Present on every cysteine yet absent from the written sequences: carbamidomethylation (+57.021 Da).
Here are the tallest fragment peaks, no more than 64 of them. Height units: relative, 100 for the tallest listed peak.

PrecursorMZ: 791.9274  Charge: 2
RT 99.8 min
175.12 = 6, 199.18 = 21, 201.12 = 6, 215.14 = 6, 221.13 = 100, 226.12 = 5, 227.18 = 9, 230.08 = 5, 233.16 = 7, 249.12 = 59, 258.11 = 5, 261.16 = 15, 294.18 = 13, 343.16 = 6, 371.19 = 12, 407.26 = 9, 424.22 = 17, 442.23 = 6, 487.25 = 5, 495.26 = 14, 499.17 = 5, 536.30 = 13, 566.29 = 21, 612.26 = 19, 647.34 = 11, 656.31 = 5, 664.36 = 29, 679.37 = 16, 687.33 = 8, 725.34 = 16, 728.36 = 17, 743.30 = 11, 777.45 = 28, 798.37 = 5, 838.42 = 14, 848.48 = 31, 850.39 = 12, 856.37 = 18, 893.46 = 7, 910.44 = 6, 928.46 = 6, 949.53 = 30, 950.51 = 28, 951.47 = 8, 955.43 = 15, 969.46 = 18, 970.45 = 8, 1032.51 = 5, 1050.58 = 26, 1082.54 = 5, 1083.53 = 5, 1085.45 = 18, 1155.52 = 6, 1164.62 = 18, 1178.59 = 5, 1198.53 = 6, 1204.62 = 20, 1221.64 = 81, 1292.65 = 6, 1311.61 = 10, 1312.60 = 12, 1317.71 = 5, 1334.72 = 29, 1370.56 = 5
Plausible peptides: {"TFIGNTTAIQELFK": "fair", "TFIGNTTAIQEIFK": "speculative"}
I/L variants: identical fragment masses.
Measured neutral mass: 1581.840 Da
Assignments (top candidate):
294.18: y2
407.26: y3
536.30: y4
664.36: y5
777.45: y6
848.48: y7
949.53: y8
1050.58: y9
1164.62: y10
1221.64: y11
1334.72: y12
249.12: b2
647.34: y5-17
1204.62: y11-17
1317.71: y12-17
221.13: a2
233.16: internal FI-28
258.11: internal QE
261.16: internal FI
371.19: internal IQE
442.23: internal AIQE

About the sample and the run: Recorded for this sample: organism: Cuerna striata; material: spermatostyles (pooled from several males); extract: SDS-PAGE gel slice, in-gel tryptic digest; fraction: gel slice 3. Digestion was done with trypsin. Instrument = Orbitrap Fusion Lumos.